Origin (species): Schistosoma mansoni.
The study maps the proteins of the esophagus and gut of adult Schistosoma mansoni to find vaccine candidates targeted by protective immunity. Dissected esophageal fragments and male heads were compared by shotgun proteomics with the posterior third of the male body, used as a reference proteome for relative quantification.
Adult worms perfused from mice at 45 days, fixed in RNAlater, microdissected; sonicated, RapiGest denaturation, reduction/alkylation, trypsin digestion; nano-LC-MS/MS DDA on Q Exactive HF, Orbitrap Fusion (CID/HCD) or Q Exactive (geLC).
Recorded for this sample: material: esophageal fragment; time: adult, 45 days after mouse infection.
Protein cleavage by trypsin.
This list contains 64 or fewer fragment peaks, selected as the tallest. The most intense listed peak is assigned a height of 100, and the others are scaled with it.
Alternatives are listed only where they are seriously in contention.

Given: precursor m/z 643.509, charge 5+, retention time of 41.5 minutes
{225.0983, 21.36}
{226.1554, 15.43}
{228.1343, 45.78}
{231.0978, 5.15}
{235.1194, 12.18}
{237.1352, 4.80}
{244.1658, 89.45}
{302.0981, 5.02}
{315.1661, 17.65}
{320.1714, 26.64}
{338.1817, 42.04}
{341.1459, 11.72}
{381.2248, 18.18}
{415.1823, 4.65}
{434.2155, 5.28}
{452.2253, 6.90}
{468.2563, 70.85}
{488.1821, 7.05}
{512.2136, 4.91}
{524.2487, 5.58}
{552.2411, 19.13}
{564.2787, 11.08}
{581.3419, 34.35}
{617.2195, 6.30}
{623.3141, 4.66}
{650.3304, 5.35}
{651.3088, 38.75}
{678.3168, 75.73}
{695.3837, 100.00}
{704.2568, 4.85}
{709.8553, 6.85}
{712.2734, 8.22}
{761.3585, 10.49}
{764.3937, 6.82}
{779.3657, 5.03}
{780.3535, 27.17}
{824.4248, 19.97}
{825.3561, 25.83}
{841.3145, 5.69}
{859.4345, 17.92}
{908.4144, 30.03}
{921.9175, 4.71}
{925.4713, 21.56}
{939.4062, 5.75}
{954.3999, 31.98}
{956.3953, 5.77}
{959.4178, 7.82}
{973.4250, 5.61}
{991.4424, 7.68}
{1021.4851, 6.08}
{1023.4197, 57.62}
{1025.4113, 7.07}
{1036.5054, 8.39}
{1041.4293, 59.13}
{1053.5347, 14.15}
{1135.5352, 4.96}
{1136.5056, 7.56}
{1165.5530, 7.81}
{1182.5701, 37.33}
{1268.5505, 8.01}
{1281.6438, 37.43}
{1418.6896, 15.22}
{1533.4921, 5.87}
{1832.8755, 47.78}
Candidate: ISHPENM[+15.9949]ESINLGDEIHVEQTENISHPK
Match confidence: 0.99
PTMs: oxidation on M7
Share of listed intensity explained: 81%
Bonds covered: 19 of 27
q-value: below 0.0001
Order not shown by the fragments: I1-H3, P4-E5, I10-N11, G13-I16, P27-K28
Annotated peaks: y2 = 244.1658 | y3 = 381.2248 | y4 = 468.2563 | y5 = 581.3419 | y6 = 695.3837 | y7 = 824.4248 | y8 = 925.4713 | y9 = 1053.5347 | y10 = 1182.5701 | y11 = 1281.6438 | y12 = 1418.6896 | y12(2+) = 709.8553 | y16 = 1832.8755 | b3 = 338.1817 | b5 = 564.2787 | b6 = 678.3168 | b7 = 825.3561 | b8 = 954.3999 | b9 = 1041.4293 | b11 = 1268.5505 | y2-H2O = 226.1554 | y9-NH3 = 1036.5054 | y10-NH3 = 1165.5530 | b3-H2O = 320.1714 | b7-CH4SO = 761.3585 | b9-H2O = 1023.4197 | b9-H2O(2+) = 512.2136 | b10-H2O = 1136.5056 | internal-SH = 225.0983 | internal-IN = 228.1343 | internal-TE = 231.0978 | internal-HP = 235.1194 | internal-HV = 237.1352 | internal-GDE = 302.0981 | internal-SIN = 315.1661 | internal-PEN = 341.1459 | internal-LGDE = 415.1823 | internal-NISH = 452.2253 | internal-PENM[+15.9949] = 488.1821 | internal-PENM[+15.9949]E = 617.2195 | internal-PENM[+15.9949]ES = 704.2568